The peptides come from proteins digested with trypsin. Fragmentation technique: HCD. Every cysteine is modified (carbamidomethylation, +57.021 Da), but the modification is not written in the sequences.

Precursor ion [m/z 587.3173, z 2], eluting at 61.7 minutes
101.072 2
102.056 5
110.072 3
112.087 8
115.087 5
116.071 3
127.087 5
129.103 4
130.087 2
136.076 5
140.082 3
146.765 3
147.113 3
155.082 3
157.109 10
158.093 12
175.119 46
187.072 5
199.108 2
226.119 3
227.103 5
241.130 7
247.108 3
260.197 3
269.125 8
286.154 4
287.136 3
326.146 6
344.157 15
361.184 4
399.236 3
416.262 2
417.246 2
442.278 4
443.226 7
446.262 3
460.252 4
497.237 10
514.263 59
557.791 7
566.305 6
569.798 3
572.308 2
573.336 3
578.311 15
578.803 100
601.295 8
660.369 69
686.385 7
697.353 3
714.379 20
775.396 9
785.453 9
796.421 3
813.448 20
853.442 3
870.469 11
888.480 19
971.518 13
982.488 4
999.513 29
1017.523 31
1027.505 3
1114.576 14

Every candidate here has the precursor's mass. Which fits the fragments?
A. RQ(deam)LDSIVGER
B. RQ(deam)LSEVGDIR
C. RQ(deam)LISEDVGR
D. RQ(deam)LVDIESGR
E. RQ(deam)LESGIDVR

Candidate A. Per candidate, the matched b and y ions number 16 for A, 9 for B, 7 for C, 7 for D and 7 for E.

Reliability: 0.99
Ion assignments: 175.119 -> y1, 361.184 -> y3, 460.252 -> y4, 573.336 -> y5, 660.369 -> y6, 775.396 -> y7, 888.480 -> y8, 1017.523 -> y9, 286.154 -> b2, 399.236 -> b3, 514.263 -> b4, 601.295 -> b5, 714.379 -> b6, 813.448 -> b7, 870.469 -> b8, 999.513 -> b9, 157.109 -> y1-H2O, 158.093 -> y1-NH3, 287.136 -> y2-NH3, 344.157 -> y3-NH3, 443.226 -> y4-NH3, 269.125 -> b2-NH3, 497.237 -> b4-NH3, 697.353 -> b6-NH3, 796.421 -> b7-NH3, 853.442 -> b8-NH3, 982.488 -> b9-NH3, 686.385 -> a6, 785.453 -> a7, 971.518 -> a9, 578.311 -> p-H2O^2, 578.803 -> p-NH3^2, 187.072 -> internal GE, 102.056 -> immonium E, 112.087 -> immonium R-NH3